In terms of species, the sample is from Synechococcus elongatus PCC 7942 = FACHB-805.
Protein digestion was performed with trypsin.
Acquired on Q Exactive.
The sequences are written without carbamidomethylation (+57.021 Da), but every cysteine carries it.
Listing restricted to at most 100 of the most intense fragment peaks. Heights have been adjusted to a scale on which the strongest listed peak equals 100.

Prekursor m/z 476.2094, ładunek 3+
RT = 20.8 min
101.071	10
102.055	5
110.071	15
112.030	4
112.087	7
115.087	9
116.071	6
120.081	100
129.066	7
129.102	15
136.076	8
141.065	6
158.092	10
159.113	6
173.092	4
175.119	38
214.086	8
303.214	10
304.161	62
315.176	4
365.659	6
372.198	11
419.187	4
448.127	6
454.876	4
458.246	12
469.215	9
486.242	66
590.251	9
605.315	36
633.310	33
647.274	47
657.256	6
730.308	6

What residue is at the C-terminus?
It is arginine (R).

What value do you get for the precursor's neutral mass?
1425.606 Da, obtained as 3 × (m/z − 1.00728).

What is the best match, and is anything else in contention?
RASGNFM(+15.99)GGNDER, 99%

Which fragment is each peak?
| m/z | ion |
|---|---|
| 102.055 | immonium E |
| 112.087 | immonium R-NH3 |
| 120.081 | immonium F |
| 158.092 | b3^2+ |
| 175.119 | y1 |
| 304.161 | y2 |
| 315.176 | b3 |
| 372.198 | b4 |
| 419.187 | y3 |
| 454.876 | p-CH4SO^3+ |
| 458.246 | a5 |
| 469.215 | b5-NH3 |
| 486.242 | b5 |
| 590.251 | y5 |
| 605.315 | a6 |
| 633.310 | b6 |
| 647.274 | y6 |
| 730.308 | y7-CH4SO |

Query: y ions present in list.
y1, y2, y3, y5 and y6.

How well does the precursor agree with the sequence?
The error is +0.6 ppm relative to the theoretical m/z of 476.2091.

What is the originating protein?
ATP-dependent zinc metalloprotease FtsH (ftsH, Q31NM5), residues 277 to 289; number of other genes with the same peptide: 1.